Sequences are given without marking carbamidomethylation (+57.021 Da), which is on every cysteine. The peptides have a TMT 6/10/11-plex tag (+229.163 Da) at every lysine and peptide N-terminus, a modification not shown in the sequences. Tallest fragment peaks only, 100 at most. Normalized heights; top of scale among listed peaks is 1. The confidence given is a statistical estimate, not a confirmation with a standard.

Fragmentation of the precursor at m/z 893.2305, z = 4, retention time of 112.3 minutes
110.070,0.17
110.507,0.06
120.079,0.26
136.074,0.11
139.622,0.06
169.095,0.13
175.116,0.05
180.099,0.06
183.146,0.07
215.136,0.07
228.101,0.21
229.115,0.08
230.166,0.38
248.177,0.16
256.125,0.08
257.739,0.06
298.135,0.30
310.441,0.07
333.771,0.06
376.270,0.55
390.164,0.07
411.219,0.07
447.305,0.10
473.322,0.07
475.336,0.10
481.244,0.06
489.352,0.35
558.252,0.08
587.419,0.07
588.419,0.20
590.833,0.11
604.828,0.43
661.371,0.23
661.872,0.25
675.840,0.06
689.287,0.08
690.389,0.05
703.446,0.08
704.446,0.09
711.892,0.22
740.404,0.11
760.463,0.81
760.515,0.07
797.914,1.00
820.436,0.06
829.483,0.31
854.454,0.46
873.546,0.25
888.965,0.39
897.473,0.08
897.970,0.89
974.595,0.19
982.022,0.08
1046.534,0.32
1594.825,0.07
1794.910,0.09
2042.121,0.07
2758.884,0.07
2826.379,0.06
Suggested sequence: KGGSGFSEITGDLSPAELMM[+15.9949]LTIGDVIK, uncertain / KGGSGFSEITGDLSPAELM[+15.9949]MLTIGDVIK, uncertain
Same sequence; the site is what is uncertain.
From protein: Isoform 2 of Elongator complex protein 3 (Elp3, Q9CZX0-2); Protein positions: 16-43; Species: Mus musculus
Assignments for the first candidate:
- b(12)^2, 797.914
- b(14)^2, 897.970
- y(5), 760.463
- y(1), 376.270
- b(13)^2, 854.454
- b(8)^2, 604.828
- b(14)-18^2, 888.965
- cleaved tag, 230.166
- y(2), 489.352
- b(17)^2, 1046.534
- internal PAE, 298.135
- imm(F), 120.079
- b(9)^2+i, 661.872
- y(6), 873.546
- b(9)^2, 661.371
- b(10)^2, 711.892
- y(3), 588.419
- y(7), 974.595
- internal PA, 169.095
- b(11)^2, 740.404
- b(16)^2, 982.022
- internal DL, 229.115
- internal SPA, 256.125
- internal PAELMM[+15.9949], 689.287
- y(4), 703.446
- b(12), 1594.825
- b(1), 587.419
- internal PAEL, 411.219
- internal IT, 215.136

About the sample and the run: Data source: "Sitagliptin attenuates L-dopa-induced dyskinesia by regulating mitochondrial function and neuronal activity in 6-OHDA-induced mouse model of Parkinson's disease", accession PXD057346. Taxon: Mus musculus. Sample conditions: run type: fraction series; material: striatum; mixed conditions: vehicle + L-dopa and sitagliptin + L-dopa; fraction: fraction 11. Enzyme: trypsin. Measured on Orbitrap Exploris 240 (HCD).